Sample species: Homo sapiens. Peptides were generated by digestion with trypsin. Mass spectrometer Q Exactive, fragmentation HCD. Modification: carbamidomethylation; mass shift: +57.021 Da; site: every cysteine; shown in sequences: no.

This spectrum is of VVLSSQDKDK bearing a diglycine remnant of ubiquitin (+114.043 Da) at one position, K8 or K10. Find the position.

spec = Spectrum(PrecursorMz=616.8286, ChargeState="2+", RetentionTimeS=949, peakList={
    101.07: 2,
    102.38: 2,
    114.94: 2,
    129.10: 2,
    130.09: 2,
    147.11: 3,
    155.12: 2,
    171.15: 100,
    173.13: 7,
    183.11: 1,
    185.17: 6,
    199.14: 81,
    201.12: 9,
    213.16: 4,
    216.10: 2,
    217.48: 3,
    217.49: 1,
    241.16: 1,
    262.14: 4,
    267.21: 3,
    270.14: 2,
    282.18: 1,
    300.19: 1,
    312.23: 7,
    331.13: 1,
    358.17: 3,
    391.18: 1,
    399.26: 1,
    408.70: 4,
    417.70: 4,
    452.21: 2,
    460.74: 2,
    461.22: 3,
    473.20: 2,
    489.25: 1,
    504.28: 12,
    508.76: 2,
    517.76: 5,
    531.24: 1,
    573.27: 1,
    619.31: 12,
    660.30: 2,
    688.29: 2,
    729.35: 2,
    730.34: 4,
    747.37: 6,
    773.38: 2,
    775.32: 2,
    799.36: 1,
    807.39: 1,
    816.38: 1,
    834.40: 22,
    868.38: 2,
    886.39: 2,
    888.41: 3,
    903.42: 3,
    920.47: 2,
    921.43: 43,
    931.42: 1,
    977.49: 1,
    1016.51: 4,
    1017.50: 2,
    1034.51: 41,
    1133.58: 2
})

The signal assigned to y1 at 147.11 and y2 at 262.14 is compatible with K8 and not with K10. The site turns out to be K8: VVLSSQDK(+114.04)DK.

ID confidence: near certain, 99%
Peak labels: 147.11 [y1], 262.14 [y2], 504.28 [y3], 619.31 [y4], 747.37 [y5], 834.40 [y6], 417.70 [y6²⁺], 921.43 [y7], 461.22 [y7²⁺], 1034.51 [y8], 517.76 [y8²⁺], 1133.58 [y9], 199.14 [b2], 312.23 [b3], 399.26 [b4], 129.10 [y1-H2O], 130.09 [y1-NH3], 729.35 [y5-H2O], 730.34 [y5-NH3], 816.38 [y6-H2O], 408.70 [y6-H2O²⁺], 903.42 [y7-H2O], 452.21 [y7-H2O²⁺], 1016.51 [y8-H2O], 1017.50 [y8-NH3], 508.76 [y8-H2O²⁺], 171.15 [a2], 173.13 [LS-CO internal], 183.11 [LS-H2O internal], 185.17 [VL-CO internal], 201.12 [LS internal], 213.16 [VL internal], 216.10 [SQ internal], 282.18 [VLS-H2O internal], 300.19 [VLS internal], 331.13 [SQD internal], 358.17 [DK(+114.04) internal], 473.20 [DK(+114.04)D internal], 573.27 [SQDK(+114.04) internal], 101.07 [imm Q]